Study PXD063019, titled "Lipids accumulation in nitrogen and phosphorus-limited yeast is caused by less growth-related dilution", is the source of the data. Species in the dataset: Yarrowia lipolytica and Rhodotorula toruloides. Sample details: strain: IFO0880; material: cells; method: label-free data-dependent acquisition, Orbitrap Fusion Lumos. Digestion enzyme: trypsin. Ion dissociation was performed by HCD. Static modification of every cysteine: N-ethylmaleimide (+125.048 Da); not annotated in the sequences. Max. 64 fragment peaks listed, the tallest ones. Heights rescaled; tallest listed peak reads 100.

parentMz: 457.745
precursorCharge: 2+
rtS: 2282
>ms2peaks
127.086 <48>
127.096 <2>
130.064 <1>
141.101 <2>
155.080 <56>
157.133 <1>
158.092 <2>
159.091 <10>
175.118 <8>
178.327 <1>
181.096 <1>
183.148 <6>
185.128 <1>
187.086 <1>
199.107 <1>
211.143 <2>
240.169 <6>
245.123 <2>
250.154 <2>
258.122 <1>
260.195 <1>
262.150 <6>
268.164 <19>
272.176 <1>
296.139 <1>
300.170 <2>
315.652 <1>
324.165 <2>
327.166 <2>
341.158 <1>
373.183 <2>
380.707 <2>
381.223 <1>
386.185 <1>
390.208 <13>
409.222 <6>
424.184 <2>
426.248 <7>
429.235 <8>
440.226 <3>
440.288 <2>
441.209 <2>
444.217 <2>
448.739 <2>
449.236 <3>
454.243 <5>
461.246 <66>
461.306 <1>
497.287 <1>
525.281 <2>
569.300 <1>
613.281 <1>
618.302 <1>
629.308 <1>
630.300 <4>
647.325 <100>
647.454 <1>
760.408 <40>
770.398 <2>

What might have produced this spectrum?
{"GPLWAQSR": "almost certain"}

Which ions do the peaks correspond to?
127.086 = a2, 155.080 = b2, 158.092 = y1-NH3, 159.091 = immonium W, 175.118 = y1, 183.148 = internal-PL-CO, 211.143 = internal-PL, 240.169 = a3, 245.123 = y2-NH3, 250.154 = b3-H2O, 258.122 = internal-WA, 262.150 = y2, 268.164 = b3, 272.176 = internal-LW-CO, 300.170 = internal-LW, 315.652 = y5-NH3^2, 324.165 = y5^2, 373.183 = y3-NH3, 380.707 = y6^2, 390.208 = y3, 426.248 = a4, 429.235 = y7^2, 444.217 = y4-NH3, 448.739 = precursor-H2O^2, 449.236 = precursor-NH3^2, 454.243 = b4, 461.246 = y4, 497.287 = a5, 525.281 = b5, 629.308 = y5-H2O, 630.300 = y5-NH3, 647.325 = y5, 760.408 = y6